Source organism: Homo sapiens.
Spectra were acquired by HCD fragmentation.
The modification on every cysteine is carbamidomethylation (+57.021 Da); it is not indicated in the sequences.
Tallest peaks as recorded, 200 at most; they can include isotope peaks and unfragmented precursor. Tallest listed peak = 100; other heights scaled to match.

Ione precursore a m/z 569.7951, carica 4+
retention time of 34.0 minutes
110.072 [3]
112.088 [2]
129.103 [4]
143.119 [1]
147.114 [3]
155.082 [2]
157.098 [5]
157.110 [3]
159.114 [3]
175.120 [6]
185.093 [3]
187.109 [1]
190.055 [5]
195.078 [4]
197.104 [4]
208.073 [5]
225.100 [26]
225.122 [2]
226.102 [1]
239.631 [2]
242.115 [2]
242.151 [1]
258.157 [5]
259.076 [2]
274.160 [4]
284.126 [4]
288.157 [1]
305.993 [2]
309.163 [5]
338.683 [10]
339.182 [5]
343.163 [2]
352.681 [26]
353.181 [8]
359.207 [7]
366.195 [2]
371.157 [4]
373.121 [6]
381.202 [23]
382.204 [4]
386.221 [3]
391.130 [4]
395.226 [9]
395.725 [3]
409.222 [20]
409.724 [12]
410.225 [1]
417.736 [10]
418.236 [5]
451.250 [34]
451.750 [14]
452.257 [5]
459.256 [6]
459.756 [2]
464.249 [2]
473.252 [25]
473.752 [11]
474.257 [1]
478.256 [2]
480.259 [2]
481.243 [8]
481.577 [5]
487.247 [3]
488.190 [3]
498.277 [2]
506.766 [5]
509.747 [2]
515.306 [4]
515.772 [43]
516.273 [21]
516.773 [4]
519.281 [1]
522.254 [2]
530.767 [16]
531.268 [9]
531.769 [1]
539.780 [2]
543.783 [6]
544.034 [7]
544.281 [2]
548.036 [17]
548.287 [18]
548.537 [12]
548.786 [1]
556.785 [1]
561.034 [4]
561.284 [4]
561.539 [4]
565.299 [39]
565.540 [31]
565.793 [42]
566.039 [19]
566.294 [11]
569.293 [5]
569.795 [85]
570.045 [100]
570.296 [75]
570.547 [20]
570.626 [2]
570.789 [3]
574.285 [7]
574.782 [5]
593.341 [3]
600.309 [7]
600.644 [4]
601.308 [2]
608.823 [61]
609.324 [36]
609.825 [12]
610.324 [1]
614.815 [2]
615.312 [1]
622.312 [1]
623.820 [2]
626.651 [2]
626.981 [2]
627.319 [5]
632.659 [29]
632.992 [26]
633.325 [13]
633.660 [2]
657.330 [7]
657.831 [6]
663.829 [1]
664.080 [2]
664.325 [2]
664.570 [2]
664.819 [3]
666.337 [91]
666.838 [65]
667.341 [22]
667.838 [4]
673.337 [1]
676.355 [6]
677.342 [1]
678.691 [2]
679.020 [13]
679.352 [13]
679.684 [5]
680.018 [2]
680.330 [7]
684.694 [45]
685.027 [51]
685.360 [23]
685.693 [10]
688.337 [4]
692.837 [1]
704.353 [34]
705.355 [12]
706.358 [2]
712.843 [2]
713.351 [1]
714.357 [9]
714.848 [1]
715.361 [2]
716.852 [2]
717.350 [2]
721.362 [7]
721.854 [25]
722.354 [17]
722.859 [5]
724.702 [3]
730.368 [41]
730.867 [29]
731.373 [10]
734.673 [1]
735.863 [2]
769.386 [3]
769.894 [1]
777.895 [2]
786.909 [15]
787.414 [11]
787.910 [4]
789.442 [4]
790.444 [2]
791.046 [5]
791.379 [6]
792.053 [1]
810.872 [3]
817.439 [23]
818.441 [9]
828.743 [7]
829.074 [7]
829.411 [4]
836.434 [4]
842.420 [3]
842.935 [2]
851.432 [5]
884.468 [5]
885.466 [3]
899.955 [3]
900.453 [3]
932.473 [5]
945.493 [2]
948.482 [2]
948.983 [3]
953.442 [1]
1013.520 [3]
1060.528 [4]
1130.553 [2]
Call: SHRPPELQDSVEGLSERPSR
Confidence in the match: 99%
Mods: none | Formula: C94H154N32O34 | Theoretical neutral mass: 2275.1305 Da | Intensity explained: 85% | Bond coverage: 17 of 19 | Source protein: Ciliated left-right organizer ZP-N domains-containing protein (CIROZ, Q8N9H9) | Organism: Homo sapiens | Precursor neutral mass: 2275.151 Da | Order not fixed by the main ion series: S15-E16, P18-S19
Interpreted peaks: 110.07 (imm(H)) | 112.09 (imm(R-NH3)) | 157.10 (PS-CO internal) | 157.11 (y1-H2O) | 159.11 (SV-CO internal) | 175.12 (y1) | 185.09 (PS internal) | 187.11 (SV internal) | 197.10 (a2) | 225.10 (b2) | 226.10 (b2 13C) | 239.63 (b4++) | 242.15 (LQ internal) | 258.16 (y4++) | 288.16 (b5++) | 352.68 (b6++) | 353.18 (b6++ 13C) | 359.21 (y3) | 366.20 (y6++) | 381.20 (b3) | 382.20 (b3 13C) | 409.22 (b7++) | 409.72 (b7++ 13C) | 410.23 (b7++ 13C2) | 451.25 (y8++) | 451.75 (y8++ 13C) | 464.25 (b8-H2O++) | 473.25 (b8++) | 473.75 (b8++ 13C) | 474.26 (b8++ 13C2) | 478.26 (b4) | 480.26 (RPPE internal) | 487.25 (y13+++) | 506.77 (y9-H2O++) | 515.31 (y4) | 515.77 (y9++) | 516.27 (y9++ 13C) | 516.77 (y9++ 13C2) | 522.25 (b9-NH3++) | 530.77 (b9++) | 531.27 (b9++ 13C) | 531.77 (b9++ 13C2) | 548.04 (y19++++) | 548.29 (y19++++ 13C) | 548.54 (y19++++ 13C2) | 548.79 (y19++++ 13C3) | 565.30 (PPELQ internal) | 565.54 (parent-NH3++++) | 565.79 (parent-NH3++++ 13C) | 566.04 (parent-NH3++++ 13C2) | 566.29 (parent-NH3++++ 13C3) | 569.80 (parent++++) | 570.05 (parent++++ 13C) | 570.30 (parent++++ 13C2) | 570.55 (parent++++ 13C3) | 574.29 (b10++) | 574.78 (b10++ 13C) | 600.31 (y16+++) | 600.64 (y16+++ 13C) | 608.82 (y11++) | 609.32 (y11++ 13C) | 609.83 (y11++ 13C2) | 610.32 (y11++ 13C3) | 614.82 (b11-H2O++) | 615.31 (b11-H2O++ 13C) | 623.82 (b11++) | 632.66 (y17+++) | 632.99 (y17+++ 13C) | 633.33 (y17+++ 13C2) | 633.66 (y17+++ 13C3) | 657.33 (y12-H2O++) | 657.83 (y12-H2O++ 13C) | 666.34 (y12++) | 666.84 (y12++ 13C) | 667.34 (y12++ 13C2) | 667.84 (y12++ 13C3) | 676.36 (a6) | 680.33 (PPELQD internal) | 684.69 (y18+++) | 685.03 (y18+++ 13C) | 685.36 (y18+++ 13C2) | 685.69 (y18+++ 13C3) | 688.34 (b12++) | 704.35 (b6) | 705.36 (b6 13C) | 706.36 (b6 13C2) | 714.36 (y6-NH3) | 715.36 (y6-NH3 13C) | 716.85 (b13++) | 717.35 (b13++ 13C) | 721.36 (y13-H2O++) | 721.85 (y13-NH3++) | 722.35 (y13-NH3++ 13C) | 722.86 (y13-NH3++ 13C2) | 730.37 (y13++) | 730.87 (y13++ 13C) | 731.37 (y13++ 13C2) | 786.91 (y14++) | 787.41 (y14++ 13C) | 787.91 (y14++ 13C2) | 789.44 (a7) | 790.44 (a7 13C) | 817.44 (b7) | 818.44 (b7 13C) | 842.42 (y15-H2O++) | 851.43 (y15++) | 884.47 (y8-NH3) | 885.47 (y8-NH3 13C) | 899.96 (y16++) | 900.45 (y16++ 13C) | 945.49 (b8) | 948.48 (y17++) | 948.98 (y17++ 13C) | 1060.53 (b9)